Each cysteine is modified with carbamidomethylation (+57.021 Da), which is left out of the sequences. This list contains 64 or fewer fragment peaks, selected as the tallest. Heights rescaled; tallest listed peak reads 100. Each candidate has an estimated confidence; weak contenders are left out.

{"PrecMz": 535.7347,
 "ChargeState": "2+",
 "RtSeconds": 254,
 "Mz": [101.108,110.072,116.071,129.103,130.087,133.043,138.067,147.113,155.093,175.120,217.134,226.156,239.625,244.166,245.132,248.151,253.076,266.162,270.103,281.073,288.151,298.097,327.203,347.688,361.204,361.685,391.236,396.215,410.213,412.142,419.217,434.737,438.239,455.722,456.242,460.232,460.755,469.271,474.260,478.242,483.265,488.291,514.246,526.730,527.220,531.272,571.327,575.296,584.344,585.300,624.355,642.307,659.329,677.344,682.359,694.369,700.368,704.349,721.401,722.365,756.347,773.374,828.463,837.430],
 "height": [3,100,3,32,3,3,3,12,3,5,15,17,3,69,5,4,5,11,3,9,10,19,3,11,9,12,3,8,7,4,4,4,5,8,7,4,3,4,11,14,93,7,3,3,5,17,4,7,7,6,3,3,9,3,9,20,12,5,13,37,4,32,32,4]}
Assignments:
175.120	y1
531.272	y4
659.329	y5
773.374	y6
455.722	y7²⁺
298.097	b2
412.142	b3
514.246	y4-NH3
642.307	y5-NH3
756.347	y6-NH3
133.043	a1
270.103	a2
526.730	precursor-H2O²⁺
527.220	precursor-NH3²⁺
110.072	H immonium
Rank 1: CHNQPCVR
Probability: 0.99
Modified residues: only the fixed ones
Calculated mass: 1069.4546 Da
Error: +0.3 ppm
Explained intensity: 27%
Measured neutral mass: 1069.455 Da
Residues the ladder does not order: P5-V7

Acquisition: Protease for the digest: trypsin. The spectra were recorded on Orbitrap Exploris 480.